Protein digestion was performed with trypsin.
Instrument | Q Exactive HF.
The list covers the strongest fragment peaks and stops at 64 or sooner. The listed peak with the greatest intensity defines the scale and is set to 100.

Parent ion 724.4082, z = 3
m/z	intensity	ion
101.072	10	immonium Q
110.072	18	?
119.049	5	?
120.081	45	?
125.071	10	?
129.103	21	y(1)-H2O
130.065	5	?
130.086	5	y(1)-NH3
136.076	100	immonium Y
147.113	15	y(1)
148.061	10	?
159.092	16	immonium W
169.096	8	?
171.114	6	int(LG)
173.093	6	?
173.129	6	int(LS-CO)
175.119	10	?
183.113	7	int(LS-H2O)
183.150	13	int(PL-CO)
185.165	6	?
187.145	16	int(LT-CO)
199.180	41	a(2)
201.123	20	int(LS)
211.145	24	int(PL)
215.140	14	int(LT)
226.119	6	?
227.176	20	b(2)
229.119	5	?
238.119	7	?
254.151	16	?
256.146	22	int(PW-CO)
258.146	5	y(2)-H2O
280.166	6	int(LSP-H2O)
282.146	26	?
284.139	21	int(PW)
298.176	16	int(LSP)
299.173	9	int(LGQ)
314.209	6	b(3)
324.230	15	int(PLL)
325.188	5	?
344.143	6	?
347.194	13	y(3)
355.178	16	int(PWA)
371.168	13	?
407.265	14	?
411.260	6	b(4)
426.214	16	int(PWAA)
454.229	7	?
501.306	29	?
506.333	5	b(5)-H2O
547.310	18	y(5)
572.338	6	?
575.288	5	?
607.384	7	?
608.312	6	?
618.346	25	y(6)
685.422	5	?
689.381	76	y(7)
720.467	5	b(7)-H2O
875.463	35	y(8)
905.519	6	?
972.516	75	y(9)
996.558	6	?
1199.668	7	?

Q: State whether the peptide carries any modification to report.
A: No, none to report.

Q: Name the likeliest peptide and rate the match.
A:
1. LLSPLLTLGQYPWAASLAEK (0.99)

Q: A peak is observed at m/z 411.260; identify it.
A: It is b(4) at m/z 411.260: the first 4 residues (LLSP), charge 1+.

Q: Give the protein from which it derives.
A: Nuclear pore complex protein Nup133 (Nup133, Q8R0G9), residues 845 to 864.

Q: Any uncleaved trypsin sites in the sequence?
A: None present.

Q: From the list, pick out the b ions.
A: b2, b3 and b4.